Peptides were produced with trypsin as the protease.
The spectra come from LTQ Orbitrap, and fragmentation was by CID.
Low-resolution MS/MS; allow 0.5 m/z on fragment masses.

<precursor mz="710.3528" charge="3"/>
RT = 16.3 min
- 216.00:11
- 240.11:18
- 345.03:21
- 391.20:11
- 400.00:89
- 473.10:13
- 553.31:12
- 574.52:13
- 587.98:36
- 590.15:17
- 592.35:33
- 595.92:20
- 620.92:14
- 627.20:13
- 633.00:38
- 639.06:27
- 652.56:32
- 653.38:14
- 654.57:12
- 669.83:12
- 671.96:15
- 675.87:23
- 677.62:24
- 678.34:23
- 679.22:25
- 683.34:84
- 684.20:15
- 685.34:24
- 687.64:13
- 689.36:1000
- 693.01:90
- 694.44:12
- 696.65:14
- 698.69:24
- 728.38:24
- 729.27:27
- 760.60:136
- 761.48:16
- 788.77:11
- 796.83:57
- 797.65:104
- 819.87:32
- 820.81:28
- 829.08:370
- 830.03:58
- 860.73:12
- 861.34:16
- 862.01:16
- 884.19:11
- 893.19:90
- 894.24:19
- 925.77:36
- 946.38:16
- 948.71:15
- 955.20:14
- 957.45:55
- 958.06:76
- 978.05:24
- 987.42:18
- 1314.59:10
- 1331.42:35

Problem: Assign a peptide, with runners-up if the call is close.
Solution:
#1 SQEKHSEEM(+15.99)NDQLLIRR	0.99

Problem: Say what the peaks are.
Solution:
345.03,b3
400.00,y6 2+
587.98,y9 2+
592.35,b5-H2O
595.92,y14 3+
679.22,b6-H2O
760.60,y12 2+
819.87,y13-H2O 2+
829.08,y13 2+
893.19,y14 2+
957.45,y15 2+
978.05,b16 2+
1331.42,b11

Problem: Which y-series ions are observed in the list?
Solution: y6, y9, y12, y13, y14 and y15.

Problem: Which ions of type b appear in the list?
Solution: b3, b11 and b16.